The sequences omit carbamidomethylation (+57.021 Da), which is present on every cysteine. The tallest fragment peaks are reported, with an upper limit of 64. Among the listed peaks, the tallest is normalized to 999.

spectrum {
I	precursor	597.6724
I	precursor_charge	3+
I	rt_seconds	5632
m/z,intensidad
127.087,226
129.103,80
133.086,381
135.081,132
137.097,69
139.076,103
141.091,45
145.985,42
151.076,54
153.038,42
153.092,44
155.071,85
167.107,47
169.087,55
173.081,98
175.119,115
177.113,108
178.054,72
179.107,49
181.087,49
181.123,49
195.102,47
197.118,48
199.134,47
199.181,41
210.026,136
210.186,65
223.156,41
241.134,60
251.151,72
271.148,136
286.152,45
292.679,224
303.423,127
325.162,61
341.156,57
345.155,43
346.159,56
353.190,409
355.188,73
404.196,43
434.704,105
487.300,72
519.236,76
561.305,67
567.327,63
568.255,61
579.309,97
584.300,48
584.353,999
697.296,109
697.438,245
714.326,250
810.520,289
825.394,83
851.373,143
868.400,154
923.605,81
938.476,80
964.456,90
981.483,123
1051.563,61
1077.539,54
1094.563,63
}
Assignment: HIGMEEK(carb)ILLPAIQR
Estimated confidence: 90%
Not ruled out: none found
Mods: carbamylation on K7 | Chemical formula: C79H135N23O22S | Precursor error: +4.5 ppm | Intensity explained: 44% | Cleavages seen: 9 of 14 | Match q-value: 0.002 | Measured neutral mass: 1789.995 Da
Interpreted peaks: 175.119 y1, 223.156 a2, 251.151 b2, 286.152 y2-NH3, 292.679 y5^2+, 434.704 b7^2+, 487.300 y4, 567.327 y5-NH3, 568.255 b5, 584.353 y5, 697.296 b6, 697.438 y6, 810.520 y7, 851.373 b7-NH3, 868.400 b7, 923.605 y8, 964.456 b8-NH3, 981.483 b8, 1077.539 b9-NH3, 1094.563 b9

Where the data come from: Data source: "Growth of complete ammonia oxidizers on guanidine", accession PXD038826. The sample analysed here came from Candidatus Nitrospira inopinata. Protein digestion was performed with trypsin. These are HCD spectra acquired on Q Exactive HF.